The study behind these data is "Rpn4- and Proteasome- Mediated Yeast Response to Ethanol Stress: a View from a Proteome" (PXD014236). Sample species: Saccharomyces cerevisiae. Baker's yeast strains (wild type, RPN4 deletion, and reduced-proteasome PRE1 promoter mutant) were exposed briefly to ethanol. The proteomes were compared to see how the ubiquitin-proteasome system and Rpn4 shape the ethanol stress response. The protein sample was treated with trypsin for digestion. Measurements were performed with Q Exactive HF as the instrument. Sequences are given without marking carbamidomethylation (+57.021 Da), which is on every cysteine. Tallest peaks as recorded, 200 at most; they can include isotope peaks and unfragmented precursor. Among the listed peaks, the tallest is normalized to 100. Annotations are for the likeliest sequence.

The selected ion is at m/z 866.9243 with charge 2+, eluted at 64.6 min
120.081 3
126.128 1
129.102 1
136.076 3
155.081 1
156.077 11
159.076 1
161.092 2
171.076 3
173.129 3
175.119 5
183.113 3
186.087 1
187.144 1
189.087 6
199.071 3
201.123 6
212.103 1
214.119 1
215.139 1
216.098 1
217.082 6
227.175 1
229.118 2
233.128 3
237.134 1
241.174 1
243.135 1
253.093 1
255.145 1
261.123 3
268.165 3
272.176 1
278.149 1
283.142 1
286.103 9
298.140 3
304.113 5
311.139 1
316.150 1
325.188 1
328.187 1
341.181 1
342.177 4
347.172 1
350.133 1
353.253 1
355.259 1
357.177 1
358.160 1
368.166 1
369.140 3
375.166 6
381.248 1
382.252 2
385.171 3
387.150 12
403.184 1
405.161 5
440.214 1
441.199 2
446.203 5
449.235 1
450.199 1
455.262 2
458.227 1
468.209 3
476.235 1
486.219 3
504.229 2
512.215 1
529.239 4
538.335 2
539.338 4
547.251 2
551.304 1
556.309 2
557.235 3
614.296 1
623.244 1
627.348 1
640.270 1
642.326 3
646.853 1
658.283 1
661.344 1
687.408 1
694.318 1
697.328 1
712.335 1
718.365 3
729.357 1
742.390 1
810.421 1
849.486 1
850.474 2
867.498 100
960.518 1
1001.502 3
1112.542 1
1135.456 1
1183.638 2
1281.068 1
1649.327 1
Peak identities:
156.077,y1 +H
255.145,y2 +V
342.177,y3 +S
455.262,y4 +L
556.309,y5 +T
627.348,y6 +A
1001.502,y9 +PYN
189.087,b2 +TS
304.113,b3 +D
405.161,b4 +T
504.229,b5 +V
237.134,y2-H2O
1112.542,y10-H2O
171.076,b2-H2O
286.103,b3-H2O
387.150,b4-H2O
486.219,b5-H2O
161.092,a2
476.235,a5
298.140,internal-DTV-H2O
316.150,internal-DTV
328.187,internal-VVE
375.166,internal-PYN
403.184,internal-SDTV
446.203,internal-PYNA
450.199,internal-YNAT
547.251,internal-PYNAT
136.076,imm Y
Peptide: TSDTVVEPYNATLSVH - 99%
Molecular formula: C75H117N19O28 | Error: +1.4 ppm | Explained intensity: 31% | Protein's organism: Saccharomyces cerevisiae | Observed mass: 1731.834 Da | Order not fixed by the main ion series: T1-S2, V6-E7, P8-N10